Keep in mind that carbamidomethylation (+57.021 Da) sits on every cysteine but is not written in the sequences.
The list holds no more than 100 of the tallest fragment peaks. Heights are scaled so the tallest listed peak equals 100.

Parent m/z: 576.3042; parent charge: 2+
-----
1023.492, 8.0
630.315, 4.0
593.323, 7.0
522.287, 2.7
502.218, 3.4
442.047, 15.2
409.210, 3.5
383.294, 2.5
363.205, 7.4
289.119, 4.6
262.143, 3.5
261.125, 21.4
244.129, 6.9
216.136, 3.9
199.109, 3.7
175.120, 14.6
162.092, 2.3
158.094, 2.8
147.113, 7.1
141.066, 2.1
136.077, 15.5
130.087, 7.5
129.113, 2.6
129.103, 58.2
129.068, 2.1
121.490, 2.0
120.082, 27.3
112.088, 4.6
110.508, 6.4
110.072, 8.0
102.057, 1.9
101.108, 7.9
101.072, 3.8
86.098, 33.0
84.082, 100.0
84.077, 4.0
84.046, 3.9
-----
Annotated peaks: 147.113 = y1 +K, 262.143 = y2 +S(fo), 409.210 = y3 +F, 522.287 = y4 +I, 593.323 = y5 +A, 1023.492 = y9, 216.136 = b2 +KS, 630.315 = b6, 129.103 = y1-18, 130.087 = y1-17, 244.129 = y2-18, 199.109 = b2-17, 101.108 = a1, 84.046 = immonium E-18, 84.082 = immonium K-17, 86.098 = immonium L/I, 102.057 = immonium E, 120.082 = immonium F
Call: KSDVEAIFS(fo)K
Match confidence: fairly high
Monoisotopic mass: 1150.5870 Da; Precursor error: +5.9 ppm; Intensity explained: 70%; Bond coverage: 7 of 9; Measured neutral mass: 1150.594 Da; Order taken from the database: D3-E5

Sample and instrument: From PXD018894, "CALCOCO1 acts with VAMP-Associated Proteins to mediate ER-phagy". Sampled organism(s): Homo sapiens. Experimental condition: strain: Flp-In T-REx HEK293; material: cell lysate; genotype: stable expression of EGFP-CALCOCO1; treatment: bait: EGFP-CALCOCO1; extract: GFP immunoprecipitate. The protease here was trypsin. Fragmentation: HCD; instrument: Q Exactive.